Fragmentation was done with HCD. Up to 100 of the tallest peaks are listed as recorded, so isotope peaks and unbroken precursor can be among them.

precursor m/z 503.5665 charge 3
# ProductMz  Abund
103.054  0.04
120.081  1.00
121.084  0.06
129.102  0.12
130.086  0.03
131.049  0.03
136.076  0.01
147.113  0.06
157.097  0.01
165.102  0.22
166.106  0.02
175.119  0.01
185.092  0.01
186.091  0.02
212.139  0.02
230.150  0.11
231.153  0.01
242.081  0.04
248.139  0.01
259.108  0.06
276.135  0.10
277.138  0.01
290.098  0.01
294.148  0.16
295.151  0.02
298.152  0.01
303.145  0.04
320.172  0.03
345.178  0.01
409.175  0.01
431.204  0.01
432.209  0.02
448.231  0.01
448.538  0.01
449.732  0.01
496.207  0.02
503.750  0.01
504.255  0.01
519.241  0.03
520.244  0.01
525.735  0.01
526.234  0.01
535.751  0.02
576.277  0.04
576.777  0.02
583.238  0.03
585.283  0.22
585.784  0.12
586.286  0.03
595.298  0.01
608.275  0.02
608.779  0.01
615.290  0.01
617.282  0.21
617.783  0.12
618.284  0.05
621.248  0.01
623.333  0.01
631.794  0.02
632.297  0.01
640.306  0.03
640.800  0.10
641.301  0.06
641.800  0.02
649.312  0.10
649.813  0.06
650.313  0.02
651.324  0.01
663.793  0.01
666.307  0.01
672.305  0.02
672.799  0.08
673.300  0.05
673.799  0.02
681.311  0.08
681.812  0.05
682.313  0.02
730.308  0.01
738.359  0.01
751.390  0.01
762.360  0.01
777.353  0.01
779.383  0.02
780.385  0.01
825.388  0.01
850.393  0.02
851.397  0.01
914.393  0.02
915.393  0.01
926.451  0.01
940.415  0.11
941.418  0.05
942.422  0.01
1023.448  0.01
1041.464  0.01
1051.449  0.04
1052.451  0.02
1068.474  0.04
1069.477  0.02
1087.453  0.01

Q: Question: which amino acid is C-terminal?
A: Lysine, symbol K.

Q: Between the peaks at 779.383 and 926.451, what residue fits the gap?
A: gap=147.068; residue=phenylalanine (F); residue mass=147.068

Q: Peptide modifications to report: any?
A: Yes - oxidation on M11.

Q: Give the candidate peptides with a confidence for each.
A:
* FQYRPSFSSDM[+15.9949]K: secure, 99%

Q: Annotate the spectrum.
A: 120.081: imm F, 121.084: imm F isotope, 129.102: y1-H2O, 130.086: y1-NH3, 136.076: imm Y, 147.113: y1, 157.097: PS-CO internal, 185.092: PS internal, 230.150: y2-CH4SO, 231.153: y2-CH4SO isotope, 248.139: a2, 259.108: b2-NH3, 276.135: b2, 277.138: b2 isotope, 290.098: SSD internal, 294.148: y2, 295.151: y2 isotope, 298.152: b4 2+, 320.172: YR internal, 345.178: y3-CH4SO, 409.175: y3, 432.209: y4-CH4SO, 448.231: QYR internal, 496.207: y4, 503.750: y9-CH4SO 2+, 504.255: YRPS internal, 519.241: y5-CH4SO, 520.244: y5-CH4SO isotope, 535.751: y9 2+, 583.238: y5, 585.283: y10-CH4SO 2+, 585.784: y10-CH4SO 2+ isotope, 586.286: y10-CH4SO 2+ 2nd isotope, 595.298: b4, 608.275: b10 2+, 608.779: b10 2+ isotope, 617.282: y10 2+, 617.783: y10 2+ isotope, 618.284: y10 2+ 2nd isotope, 621.248: PSFSSD internal, 649.312: y11-CH4SO 2+, 649.813: y11-CH4SO 2+ isotope, 650.313: y11-CH4SO 2+ 2nd isotope, 666.307: y6-CH4SO, 672.305: y11-H2O 2+, 681.311: y11 2+, 681.812: y11 2+ isotope, 682.313: y11 2+ 2nd isotope, 730.308: y6, 751.390: a6, 762.360: b6-NH3, 779.383: b6, 780.385: b6 isotope, 850.393: y8-CH4SO, 851.397: y8-CH4SO isotope, 914.393: y8, 915.393: y8 isotope, 926.451: b7

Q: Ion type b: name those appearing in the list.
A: b2, b4, b6, b7 and b10.

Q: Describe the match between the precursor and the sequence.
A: +0.7 ppm, based on a calculated m/z of 503.5661.